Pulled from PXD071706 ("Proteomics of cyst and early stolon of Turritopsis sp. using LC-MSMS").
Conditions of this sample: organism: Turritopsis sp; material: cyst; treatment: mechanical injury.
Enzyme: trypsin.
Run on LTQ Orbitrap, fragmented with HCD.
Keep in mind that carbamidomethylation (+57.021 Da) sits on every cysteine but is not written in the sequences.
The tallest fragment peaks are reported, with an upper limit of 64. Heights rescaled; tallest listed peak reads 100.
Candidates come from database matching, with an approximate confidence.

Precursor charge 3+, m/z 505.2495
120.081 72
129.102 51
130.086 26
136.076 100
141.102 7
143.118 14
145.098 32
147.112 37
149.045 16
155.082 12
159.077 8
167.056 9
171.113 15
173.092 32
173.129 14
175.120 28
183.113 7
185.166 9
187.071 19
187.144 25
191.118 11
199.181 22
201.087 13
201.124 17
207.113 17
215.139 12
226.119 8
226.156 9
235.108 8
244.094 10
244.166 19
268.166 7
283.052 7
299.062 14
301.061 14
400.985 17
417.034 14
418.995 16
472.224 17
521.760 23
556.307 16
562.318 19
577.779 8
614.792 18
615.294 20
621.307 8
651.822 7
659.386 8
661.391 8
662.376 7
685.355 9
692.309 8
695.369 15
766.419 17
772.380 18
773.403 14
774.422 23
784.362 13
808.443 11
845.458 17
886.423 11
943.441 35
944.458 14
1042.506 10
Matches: {"ATIGEVGNSEHMLR": "95%"}
Matched intensity: 25%
Cleavages seen: 9 of 13
Precursor neutral mass: 1512.727 Da
What each peak is:
| m/z | ion |
|---|---|
| 145.10 | a2 |
| 155.08 | b2-18 |
| 173.09 | b2 |
| 175.12 | y1 |
| 268.17 | b3-18 |
| 472.22 | y8(2+) |
| 521.76 | y9(2+) |
| 556.31 | y4 |
| 614.79 | y11(2+) |
| 615.29 | y11(2+) M+1 |
| 685.36 | y5 |
| 772.38 | y6 |
| 886.42 | y7 |
| 943.44 | y8 |
| 1042.51 | y9 |